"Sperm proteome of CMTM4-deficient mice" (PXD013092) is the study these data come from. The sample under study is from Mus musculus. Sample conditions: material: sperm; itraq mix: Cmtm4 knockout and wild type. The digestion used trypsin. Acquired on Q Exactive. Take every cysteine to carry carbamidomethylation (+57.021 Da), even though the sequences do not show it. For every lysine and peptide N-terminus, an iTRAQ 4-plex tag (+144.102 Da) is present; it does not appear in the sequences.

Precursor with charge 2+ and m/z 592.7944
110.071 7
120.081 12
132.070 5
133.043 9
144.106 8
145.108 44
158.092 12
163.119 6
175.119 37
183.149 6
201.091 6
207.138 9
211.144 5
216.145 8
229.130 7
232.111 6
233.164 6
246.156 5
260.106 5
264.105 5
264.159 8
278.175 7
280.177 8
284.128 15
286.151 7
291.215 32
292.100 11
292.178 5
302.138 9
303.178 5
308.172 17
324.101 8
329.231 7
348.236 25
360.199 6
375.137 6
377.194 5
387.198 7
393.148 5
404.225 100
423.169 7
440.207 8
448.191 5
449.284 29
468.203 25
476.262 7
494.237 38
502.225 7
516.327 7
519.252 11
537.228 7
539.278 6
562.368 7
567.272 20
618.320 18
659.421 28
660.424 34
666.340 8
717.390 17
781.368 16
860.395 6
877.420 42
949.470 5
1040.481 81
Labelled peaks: 133.043 [imm(C(cam))] | 145.108 [whole tag] | 158.092 [y1-NH3] | 175.119 [y1] | 229.130 [y2-NH3] | 232.111 [internal-CV-CO] | 246.156 [y2] | 260.106 [internal-CV] | 280.177 [a1] | 286.151 [y3-NH3] | 303.178 [y3] | 308.172 [b1] | 387.198 [y4-NH3] | 404.225 [y4] | 440.207 [a2] | 468.203 [b2] | 502.225 [y5-NH3] | 519.252 [y5] | 539.278 [a3] | 567.272 [b3] | 618.320 [y6] | 666.340 [b4] | 717.390 [y7] | 781.368 [b5] | 860.395 [y8-NH3] | 877.420 [y8]
Suggested sequence: YCVVDTGAR
ID confidence: near certain, 99%
Also possible: n/a
Modifications: only the fixed ones; Chemical formula: C47[13C]3H81N14[15N]O16S; Mass error: -2.9 ppm; Intensity explained: 48%; Bond coverage: 8 of 8; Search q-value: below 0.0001; Organism: Mus musculus; Precursor neutral mass: 1183.574 Da